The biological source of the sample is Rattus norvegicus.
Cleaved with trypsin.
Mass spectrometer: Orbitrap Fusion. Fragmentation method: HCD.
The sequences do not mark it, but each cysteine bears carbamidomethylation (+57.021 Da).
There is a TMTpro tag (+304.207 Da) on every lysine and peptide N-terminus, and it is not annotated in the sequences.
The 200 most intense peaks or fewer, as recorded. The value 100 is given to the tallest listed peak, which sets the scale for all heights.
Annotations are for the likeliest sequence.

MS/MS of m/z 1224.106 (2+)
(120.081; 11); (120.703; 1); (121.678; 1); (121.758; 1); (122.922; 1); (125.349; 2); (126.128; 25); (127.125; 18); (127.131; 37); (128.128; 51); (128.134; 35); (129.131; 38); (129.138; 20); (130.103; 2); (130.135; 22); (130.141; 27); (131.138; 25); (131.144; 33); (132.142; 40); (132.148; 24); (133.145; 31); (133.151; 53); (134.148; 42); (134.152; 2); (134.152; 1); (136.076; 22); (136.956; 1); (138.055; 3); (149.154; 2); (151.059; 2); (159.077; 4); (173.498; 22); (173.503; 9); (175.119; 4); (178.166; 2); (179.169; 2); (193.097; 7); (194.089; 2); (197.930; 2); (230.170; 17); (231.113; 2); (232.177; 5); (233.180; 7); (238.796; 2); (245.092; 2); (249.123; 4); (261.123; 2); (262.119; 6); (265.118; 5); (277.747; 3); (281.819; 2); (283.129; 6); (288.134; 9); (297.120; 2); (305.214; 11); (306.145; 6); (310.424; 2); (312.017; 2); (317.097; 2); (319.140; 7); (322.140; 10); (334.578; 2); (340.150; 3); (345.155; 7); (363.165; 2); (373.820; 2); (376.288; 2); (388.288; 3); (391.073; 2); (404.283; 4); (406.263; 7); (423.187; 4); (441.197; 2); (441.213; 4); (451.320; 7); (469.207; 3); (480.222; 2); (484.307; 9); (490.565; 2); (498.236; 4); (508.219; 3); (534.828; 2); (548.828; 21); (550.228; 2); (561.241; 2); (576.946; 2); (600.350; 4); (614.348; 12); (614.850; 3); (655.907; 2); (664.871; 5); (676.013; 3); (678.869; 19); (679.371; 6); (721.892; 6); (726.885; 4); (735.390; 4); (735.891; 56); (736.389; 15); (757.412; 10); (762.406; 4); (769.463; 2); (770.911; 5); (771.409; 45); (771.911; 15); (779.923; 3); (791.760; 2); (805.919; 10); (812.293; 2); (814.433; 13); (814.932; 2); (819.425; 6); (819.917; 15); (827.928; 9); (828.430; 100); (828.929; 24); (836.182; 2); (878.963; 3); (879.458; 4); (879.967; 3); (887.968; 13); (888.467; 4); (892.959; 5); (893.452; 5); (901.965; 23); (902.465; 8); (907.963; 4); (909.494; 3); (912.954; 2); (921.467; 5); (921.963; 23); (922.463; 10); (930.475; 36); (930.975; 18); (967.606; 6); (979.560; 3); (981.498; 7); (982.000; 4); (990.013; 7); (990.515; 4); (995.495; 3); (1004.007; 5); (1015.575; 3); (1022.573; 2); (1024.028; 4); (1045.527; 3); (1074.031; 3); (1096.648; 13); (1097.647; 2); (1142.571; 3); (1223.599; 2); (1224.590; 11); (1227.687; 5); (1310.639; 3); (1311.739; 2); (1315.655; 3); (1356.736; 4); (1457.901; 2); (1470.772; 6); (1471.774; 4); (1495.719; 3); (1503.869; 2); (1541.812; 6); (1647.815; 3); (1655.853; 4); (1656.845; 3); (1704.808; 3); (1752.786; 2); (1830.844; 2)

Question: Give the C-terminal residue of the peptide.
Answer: T, that is, threonine.

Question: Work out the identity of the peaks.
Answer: 120.081 F immonium, 126.128 reporter ion, 127.125 reporter ion, 127.131 reporter ion, 128.128 reporter ion, 128.134 reporter ion, 129.131 reporter ion, 129.138 reporter ion, 130.135 reporter ion, 130.141 reporter ion, 131.138 reporter ion, 131.144 reporter ion, 132.142 reporter ion, 132.148 reporter ion, 133.145 reporter ion, 133.151 reporter ion, 134.148 reporter ion, 134.152 reporter ion, 134.152 reporter ion, 136.076 Y immonium, 159.077 int TG, 231.113 int FT-H2O, 249.123 int FT, 262.119 int NF, 265.118 y2-H2O, 283.129 y2, 288.134 int GFT-H2O, 305.214 intact tag, 306.145 int GFT, 319.140 int NFG, 322.140 y3-H2O, 340.150 y3, 363.165 int GFTG, 406.263 b1, 423.187 y4-H2O, 441.197 y4, 469.207 int FTGY, 762.406 b8-H2O^2, 771.409 b8^2, 771.911 b8^2 iso1, 819.425 b9-H2O^2, 819.917 b9-NH3^2, 828.430 b9^2, 828.929 b9^2 iso1, 892.959 b10-H2O^2, 893.452 b10-H2O^2 iso1, 901.965 b10^2, 902.465 b10^2 iso1, 921.467 b11-H2O^2, 921.963 b11-NH3^2, 922.463 b11-NH3^2 iso1, 930.475 b11^2, 930.975 b11^2 iso1, 967.606 b3, 995.495 b12-NH3^2, 1004.007 b12^2, 1045.527 b13-H2O^2, 1074.031 b14-H2O^2, 1096.648 b4, 1097.647 b4 iso1, 1227.687 b5, 1356.736 b6, 1470.772 b7, 1471.774 b7 iso1, 1541.812 b8, 1655.853 b9, 1656.845 b9 iso1

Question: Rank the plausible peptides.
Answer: TKEEMENANFGFTGYT, probability 99%

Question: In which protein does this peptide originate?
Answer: NADH dehydrogenase [ubiquinone] 1 alpha subcomplex subunit 13 (rCG_38845, A6KAA4), residues 95 to 110 (shared; other genes: 1).

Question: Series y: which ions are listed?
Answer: y2, y3 and y4.

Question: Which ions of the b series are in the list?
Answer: b1, b3, b4, b5, b6, b7, b8, b9, b10, b11 and b12.

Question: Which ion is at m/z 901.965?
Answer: The peak at m/z 901.965 is the ion b10^2, which here means the first 10 residues (TKEEMENANF), charge 2+.